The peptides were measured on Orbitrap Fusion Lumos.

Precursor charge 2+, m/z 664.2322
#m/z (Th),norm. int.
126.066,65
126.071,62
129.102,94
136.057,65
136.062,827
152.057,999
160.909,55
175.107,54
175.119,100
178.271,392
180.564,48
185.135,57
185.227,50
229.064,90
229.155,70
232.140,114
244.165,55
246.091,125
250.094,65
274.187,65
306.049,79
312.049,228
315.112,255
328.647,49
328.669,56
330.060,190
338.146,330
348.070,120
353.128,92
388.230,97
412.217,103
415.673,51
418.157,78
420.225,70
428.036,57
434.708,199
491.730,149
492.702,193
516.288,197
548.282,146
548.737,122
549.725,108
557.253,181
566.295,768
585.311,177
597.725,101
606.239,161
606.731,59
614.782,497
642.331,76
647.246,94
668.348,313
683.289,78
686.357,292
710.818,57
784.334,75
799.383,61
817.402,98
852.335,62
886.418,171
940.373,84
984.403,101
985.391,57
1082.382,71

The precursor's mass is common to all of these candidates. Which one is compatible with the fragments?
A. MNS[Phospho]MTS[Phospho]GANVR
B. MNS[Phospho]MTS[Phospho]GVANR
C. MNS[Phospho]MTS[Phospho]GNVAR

Pick A, MNS[Phospho]MTS[Phospho]GANVR.

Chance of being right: 98%
Peak assignments: 686.357 [y7-98] | 315.112 [b3-98] | 516.288 [y5] | 492.702 [y9-98^2+] | 585.311 [y6-98] | 246.091 [b2] | 549.725 [y10-98^2+] | 984.403 [y9-98] | 175.119 [y1] | 817.402 [y8-98] | 388.230 [y3] | 229.064 [b2-17] | 683.289 [y6] | 784.334 [y7] | 1082.382 [y9] | 274.187 [y2] | 985.391 [y9-98 M+1]